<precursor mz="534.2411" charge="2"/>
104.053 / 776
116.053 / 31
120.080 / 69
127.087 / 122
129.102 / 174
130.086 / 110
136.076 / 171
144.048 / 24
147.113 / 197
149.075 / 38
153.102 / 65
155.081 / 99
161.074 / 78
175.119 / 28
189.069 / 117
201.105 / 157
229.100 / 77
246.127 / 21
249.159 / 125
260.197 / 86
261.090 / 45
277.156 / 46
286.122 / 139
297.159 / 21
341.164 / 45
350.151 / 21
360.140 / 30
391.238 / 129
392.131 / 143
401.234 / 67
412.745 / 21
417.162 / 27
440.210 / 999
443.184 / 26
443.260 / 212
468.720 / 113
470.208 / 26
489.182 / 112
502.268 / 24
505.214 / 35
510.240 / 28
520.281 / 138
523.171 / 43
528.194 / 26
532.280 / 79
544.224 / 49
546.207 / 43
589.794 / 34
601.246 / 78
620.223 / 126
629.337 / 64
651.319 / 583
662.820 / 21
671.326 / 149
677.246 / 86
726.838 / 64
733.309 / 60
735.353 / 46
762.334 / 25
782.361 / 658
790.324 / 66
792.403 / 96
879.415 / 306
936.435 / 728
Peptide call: MGPMMEMIK (prob. 0.99)
Mods: none; Chemical formula: C44H78N10O12S4; Precursor mass error: -0.7 ppm; Explained intensity: 77%; Backbone bonds with an ion: 8 of 8; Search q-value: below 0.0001; Taxon: Akkermansia muciniphila; Precursor neutral mass: 1066.468 Da
Peak annotations: 147.113 [y1]; 260.197 [y2]; 391.238 [y3]; 520.281 [y4]; 651.319 [y5]; 782.361 [y6]; 879.415 [y7]; 440.210 [y7(2+)]; 936.435 [y8]; 468.720 [y8(2+)]; 189.069 [b2]; 286.122 [b3]; 417.162 [b4]; 677.246 [b6]; 129.102 [y1-18]; 130.086 [y1-17]; 502.268 [y4-18]; 161.074 [a2]; 127.087 [int GP-28]; 155.081 [int GP]; 201.105 [int PM-28]; 229.100 [int PM]; 261.090 [int ME]; 360.140 [int PMM]; 392.131 [int MME]; 489.182 [int PMME]; 505.214 [int MEMI]; 523.171 [int MMEM]; 620.223 [int PMMEM]; 733.309 [int PMMEMI]; 104.053 [imm. M]

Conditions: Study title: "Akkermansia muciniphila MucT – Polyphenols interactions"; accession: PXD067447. The sample was taken from Akkermansia muciniphila ATCC BAA-835. Sample details: strain: MucT (ATCC BAA-835); material: cells; medium: basal medium; treatment: vehicle control; time: 12 h. Proteins were digested with trypsin. Acquisition details: instrument Orbitrap Exploris 480, fragmentation HCD.